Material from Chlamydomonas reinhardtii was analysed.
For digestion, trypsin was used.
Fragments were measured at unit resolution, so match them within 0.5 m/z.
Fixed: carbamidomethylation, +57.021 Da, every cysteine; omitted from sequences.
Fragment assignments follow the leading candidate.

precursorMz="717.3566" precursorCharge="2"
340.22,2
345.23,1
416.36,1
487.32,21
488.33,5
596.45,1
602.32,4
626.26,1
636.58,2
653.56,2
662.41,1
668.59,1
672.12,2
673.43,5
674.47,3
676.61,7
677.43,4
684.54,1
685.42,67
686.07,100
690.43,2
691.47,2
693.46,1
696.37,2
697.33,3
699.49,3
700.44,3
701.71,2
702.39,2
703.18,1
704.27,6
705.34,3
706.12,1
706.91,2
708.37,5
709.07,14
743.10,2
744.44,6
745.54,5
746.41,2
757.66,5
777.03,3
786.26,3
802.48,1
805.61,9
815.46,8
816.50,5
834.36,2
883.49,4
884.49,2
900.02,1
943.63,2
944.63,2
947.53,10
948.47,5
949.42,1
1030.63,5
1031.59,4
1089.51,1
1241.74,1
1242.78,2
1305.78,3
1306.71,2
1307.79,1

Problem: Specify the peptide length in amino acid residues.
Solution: Residue count: 15.

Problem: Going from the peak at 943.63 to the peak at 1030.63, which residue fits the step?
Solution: The gap comes to 87.00. The residue that fits is serine (S), residue mass 87.03.

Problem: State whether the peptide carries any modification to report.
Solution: Yes. Modification list: oxidation on M4.

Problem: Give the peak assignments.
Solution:
345.23 → y3 +LGR
487.32 → y5 +AA
943.63 → y10
1030.63 → y11 +S
1305.78 → y14 +GAM(+15.99)
653.56 → y14^2+
690.43 → b7
947.53 → b10 +AAD
1089.51 → b12 +AA
708.37 → precursor-H2O^2+
488.33 → y5 isotope
944.63 → y10 isotope
948.47 → b10 isotope
1031.59 → y11 isotope
1306.71 → y14 isotope

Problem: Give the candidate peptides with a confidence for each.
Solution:
1. KGAM(+15.99)SQAAADAALGR (near certain)

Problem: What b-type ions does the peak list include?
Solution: b7, b10 and b12.